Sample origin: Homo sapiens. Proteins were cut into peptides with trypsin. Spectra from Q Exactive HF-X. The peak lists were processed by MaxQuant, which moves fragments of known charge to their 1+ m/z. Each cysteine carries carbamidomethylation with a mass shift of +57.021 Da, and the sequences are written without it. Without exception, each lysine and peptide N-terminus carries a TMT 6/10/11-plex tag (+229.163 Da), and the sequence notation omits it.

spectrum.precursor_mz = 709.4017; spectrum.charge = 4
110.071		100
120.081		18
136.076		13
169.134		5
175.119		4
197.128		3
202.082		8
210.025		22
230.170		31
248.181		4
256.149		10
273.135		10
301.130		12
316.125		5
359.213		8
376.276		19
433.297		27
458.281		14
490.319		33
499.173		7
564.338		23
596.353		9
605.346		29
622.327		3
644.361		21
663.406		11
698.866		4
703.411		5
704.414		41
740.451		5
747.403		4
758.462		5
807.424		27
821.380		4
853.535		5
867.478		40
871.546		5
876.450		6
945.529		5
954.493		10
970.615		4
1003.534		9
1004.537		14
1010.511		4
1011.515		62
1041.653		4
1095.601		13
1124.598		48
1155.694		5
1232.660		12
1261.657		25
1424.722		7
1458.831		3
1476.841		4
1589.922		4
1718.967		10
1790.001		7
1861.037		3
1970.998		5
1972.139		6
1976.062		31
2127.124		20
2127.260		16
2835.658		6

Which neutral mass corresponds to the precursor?
That works out to 2833.578 Da: (m/z − 1.00728) × 4.

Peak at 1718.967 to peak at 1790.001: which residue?
The difference is 71.034, which corresponds to alanine (A), residue mass 71.037.

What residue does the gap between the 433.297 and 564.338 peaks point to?
That is a gap of 131.041, so it matches methionine (M) (residue mass 131.040).

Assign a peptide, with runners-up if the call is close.
1) NITLSLVANPSHLEAADPVVMGK (prob. 0.99)

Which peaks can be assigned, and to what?
Imm-H: 110.071
cleaved tag: 230.170
b17: 1976.062
y2: 433.297
y3: 564.338
y1: 376.276
y4: 663.406
b14: 1718.967
b15: 1790.001
b5-18: 740.451
precursor^3: 945.529
b9: 1155.694
b6-18: 853.535
b6: 871.546
b5: 758.462
b8: 1041.653
b7: 970.615
b13: 1589.922
b12: 1476.841
y16^3: 622.327
b16: 1861.037
b12-18: 1458.831

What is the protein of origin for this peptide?
2-oxoglutarate dehydrogenase complex component E1 (OGDH, Q02218), residues 365 to 387.